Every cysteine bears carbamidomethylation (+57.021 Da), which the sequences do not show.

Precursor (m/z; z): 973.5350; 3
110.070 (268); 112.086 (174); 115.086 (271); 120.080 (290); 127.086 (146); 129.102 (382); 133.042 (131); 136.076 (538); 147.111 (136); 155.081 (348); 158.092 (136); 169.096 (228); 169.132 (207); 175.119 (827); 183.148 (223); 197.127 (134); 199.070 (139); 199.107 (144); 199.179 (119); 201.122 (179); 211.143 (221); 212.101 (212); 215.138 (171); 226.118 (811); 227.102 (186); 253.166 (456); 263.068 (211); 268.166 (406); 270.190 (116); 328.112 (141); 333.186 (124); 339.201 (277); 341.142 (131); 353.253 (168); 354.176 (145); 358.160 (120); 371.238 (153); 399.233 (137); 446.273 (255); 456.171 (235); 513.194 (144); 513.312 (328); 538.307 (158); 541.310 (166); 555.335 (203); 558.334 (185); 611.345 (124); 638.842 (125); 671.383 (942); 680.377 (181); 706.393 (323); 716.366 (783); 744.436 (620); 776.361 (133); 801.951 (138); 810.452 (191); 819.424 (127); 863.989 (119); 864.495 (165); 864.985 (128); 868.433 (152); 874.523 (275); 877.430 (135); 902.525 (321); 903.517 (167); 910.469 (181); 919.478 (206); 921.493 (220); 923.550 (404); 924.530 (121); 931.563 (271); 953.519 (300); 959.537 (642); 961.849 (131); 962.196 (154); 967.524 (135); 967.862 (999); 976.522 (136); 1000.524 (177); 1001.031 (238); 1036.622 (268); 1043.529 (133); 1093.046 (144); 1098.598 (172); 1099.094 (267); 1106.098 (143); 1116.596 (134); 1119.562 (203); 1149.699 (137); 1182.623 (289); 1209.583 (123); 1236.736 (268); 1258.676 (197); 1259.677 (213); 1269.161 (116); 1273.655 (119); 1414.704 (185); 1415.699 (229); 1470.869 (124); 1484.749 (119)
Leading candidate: LRERPAPVGPGGEDAYSLLLRPQLGTR (90%)
PTMs: none
Elemental formula: C128H212N40O38
Calculated mass: 2917.5886 Da
Bond coverage: 11 of 26
Neutral mass: 2917.583 Da
Stretches of unproven order: L1-R2, P5-A6, P7-V8, G9-E13, A15-R21, P22-Q23, G25-T26
Assigned peaks: 112.086 = imm(R-NH3), 127.086 = b2-NH3²⁺, 136.076 = imm(Y), 155.081 = int(GP), 158.092 = y1-NH3, 169.096 = int(PA), 169.132 = int(PV-CO), 175.119 = y1, 197.127 = int(PV), 201.122 = int(SL), 212.101 = int(GPG), 226.118 = int(PQ), 253.166 = b2-NH3, 268.166 = int(APV), 270.190 = b2, 333.186 = y3, 339.201 = int(PQL), 341.142 = int(PGGE), 371.238 = a3, 399.233 = b3, 446.273 = y4, 456.171 = int(PGGED), 538.307 = b4-NH3, 555.335 = b4, 671.383 = y6, 706.393 = b6-NH3, 716.366 = b14²⁺, 744.436 = y13²⁺, 801.951 = y14²⁺, 810.452 = y7-NH3, 868.433 = b17-NH3²⁺, 902.525 = b8-NH3, 923.550 = y8-NH3, 959.537 = b9-NH3, 967.524 = parent-H2O³⁺, 967.862 = parent-NH3³⁺, 1000.524 = y19²⁺, 1001.031 = y19²⁺ M+1, 1036.622 = y9-NH3, 1098.598 = y21²⁺, 1099.094 = y21²⁺ M+1, 1149.699 = y10-NH3, 1182.623 = y23²⁺, 1236.736 = y11-NH3, 1414.704 = b14-NH3, 1415.699 = b14-NH3 M+1, 1484.749 = b15-H2O

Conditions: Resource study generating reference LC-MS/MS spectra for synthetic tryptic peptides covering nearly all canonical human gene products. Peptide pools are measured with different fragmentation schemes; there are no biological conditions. Fragmentation technique: HCD. These are synthetic peptides, not a digest.